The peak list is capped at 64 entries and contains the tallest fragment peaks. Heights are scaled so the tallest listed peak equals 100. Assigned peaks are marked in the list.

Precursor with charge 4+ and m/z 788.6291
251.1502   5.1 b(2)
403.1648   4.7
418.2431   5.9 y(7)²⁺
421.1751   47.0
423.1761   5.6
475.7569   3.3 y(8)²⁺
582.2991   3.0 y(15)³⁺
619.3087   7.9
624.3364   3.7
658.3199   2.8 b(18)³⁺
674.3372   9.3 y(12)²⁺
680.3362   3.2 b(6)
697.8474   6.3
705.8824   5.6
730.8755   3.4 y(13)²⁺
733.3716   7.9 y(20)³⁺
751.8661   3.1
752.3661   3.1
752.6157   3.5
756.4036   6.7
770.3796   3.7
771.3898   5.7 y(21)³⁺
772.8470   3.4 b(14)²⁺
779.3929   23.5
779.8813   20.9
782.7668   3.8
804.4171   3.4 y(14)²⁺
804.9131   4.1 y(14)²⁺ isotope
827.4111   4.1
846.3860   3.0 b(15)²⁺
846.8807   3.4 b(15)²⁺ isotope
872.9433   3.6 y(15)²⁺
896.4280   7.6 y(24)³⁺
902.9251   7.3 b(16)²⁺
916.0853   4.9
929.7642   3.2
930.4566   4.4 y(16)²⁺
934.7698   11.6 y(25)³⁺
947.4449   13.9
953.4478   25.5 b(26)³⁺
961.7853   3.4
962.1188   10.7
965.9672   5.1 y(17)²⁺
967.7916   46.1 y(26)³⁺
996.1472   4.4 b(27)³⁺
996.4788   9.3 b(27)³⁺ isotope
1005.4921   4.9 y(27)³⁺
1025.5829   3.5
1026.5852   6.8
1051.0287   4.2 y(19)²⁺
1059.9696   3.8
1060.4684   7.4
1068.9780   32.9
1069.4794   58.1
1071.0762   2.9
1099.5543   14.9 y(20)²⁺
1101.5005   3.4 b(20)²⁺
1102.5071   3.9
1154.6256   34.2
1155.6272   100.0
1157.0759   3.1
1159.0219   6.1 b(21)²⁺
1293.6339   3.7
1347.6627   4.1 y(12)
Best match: HIVDTNC[Carbamidomethyl]NPGLADHFIPANDDARNSIKF
Match probability: 99%
Modifications: carbamidomethylation on C7
Formula: C136H207N41O44S
Theoretical neutral mass: 3150.4941 Da
Intensity explained: 34%
Bonds covered: 19 of 27
Observed mass: 3150.487 Da
Order taken from the database: T5-N6, G10-L11, P17-A18, N19-D20, A22-I26

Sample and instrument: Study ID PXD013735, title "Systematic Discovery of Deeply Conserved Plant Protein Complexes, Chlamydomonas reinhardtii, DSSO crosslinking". Biological source: Chlamydomonas reinhardtii. Recorded for this sample: run type: fraction series; strain: UTEX 90; material: whole-cell native extract; treatment: DSSO crosslinking (0.5 mM, 1 hour); extract: size exclusion chromatography fraction of native extract; fraction: SEC fraction 14. The protease here was chymotrypsin. Acquisition: CID on Orbitrap Fusion Lumos.